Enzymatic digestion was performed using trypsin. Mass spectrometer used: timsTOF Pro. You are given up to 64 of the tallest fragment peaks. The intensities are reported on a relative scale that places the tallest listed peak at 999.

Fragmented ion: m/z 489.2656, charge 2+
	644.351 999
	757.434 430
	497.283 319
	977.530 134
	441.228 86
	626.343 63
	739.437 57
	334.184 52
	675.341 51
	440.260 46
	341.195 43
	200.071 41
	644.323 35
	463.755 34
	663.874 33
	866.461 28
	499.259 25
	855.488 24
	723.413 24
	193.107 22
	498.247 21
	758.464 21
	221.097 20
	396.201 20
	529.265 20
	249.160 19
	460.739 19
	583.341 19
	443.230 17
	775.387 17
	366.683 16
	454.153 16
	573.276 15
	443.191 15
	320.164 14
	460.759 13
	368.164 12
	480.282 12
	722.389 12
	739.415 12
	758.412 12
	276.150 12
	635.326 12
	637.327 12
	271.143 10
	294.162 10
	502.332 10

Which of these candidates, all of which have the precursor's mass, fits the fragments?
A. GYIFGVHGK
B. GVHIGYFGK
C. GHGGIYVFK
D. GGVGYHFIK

A, GYIFGVHGK. Per candidate, the matched b and y ions number 7 for A, 2 for B, 1 for C and 2 for D.

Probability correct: 0.99
Fragment assignments:
y3	341.195
y4	440.260
y8^2	460.759
y5	497.283
b6	637.327
y6	644.351
y7	757.434